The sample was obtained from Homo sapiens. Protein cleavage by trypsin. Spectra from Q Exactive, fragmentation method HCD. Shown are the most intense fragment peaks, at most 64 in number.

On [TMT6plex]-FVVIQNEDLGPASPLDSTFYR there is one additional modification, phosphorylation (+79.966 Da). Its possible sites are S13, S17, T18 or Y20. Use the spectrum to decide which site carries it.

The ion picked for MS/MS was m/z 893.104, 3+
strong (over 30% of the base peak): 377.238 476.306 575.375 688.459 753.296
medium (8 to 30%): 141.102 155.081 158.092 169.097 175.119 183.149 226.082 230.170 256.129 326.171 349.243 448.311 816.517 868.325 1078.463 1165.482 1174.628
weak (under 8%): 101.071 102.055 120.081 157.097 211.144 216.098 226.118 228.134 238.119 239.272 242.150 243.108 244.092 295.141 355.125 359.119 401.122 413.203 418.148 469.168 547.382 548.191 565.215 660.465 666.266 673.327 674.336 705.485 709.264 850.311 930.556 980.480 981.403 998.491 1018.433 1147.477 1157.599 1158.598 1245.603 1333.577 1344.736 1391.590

ion(s): y_2 at 418.148 and y_3 at 565.215 | fits: Y20 | does not fit: T18. Supporting ion data: y_2 at 418.148, y_3 at 565.215 and y_4 at 666.266. Fit: Y20, not S17. A modification at Y20 accounts for y_5 at 753.296, y_6 at 868.325 and y_8 at 1078.463, whereas one at S13 does not. The site turns out to be Y20: [TMT6plex]-FVVIQNEDLGPASPLDSTFY[Phospho]R.

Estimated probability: 0.99
Interpreted peaks: 175.119 (y_1) | 418.148 (y_2) | 565.215 (y_3) | 666.266 (y_4) | 753.296 (y_5) | 868.325 (y_6) | 981.403 (y_7) | 1078.463 (y_8) | 1165.482 (y_9) | 1333.577 (y_11) | 377.238 (b_1) | 476.306 (b_2) | 575.375 (b_3) | 688.459 (b_4) | 816.517 (b_5) | 930.556 (b_6) | 1174.628 (b_8) | 1344.736 (b_10) | 158.092 (y_1-17) | 401.122 (y_2-17) | 548.191 (y_3-17) | 850.311 (y_6-18) | 1147.477 (y_9-18) | 1157.599 (b_8-17) | 349.243 (a_1) | 448.311 (a_2) | 547.382 (a_3) | 660.465 (a_4) | 141.102 (internal-PA-28) | 155.081 (internal-GP) | 169.097 (internal-PA) | 183.149 (internal-PL-28) | 211.144 (internal-PL) | 216.098 (internal-NE-28) | 226.082 (internal-NE-18) | 226.118 (internal-GPA) | 238.119 (internal-PAS-18) | 242.150 (internal-IQ) | 243.108 (internal-QN) | 244.092 (internal-NE) | 256.129 (internal-PAS) | 326.171 (internal-PLD) | 359.119 (internal-NED) | 413.203 (internal-SPLD) | 101.071 (imm Q) | 102.055 (imm E) | 120.081 (imm F) | 230.170 (whole tag) | 1158.598 (b_8-17 isotope)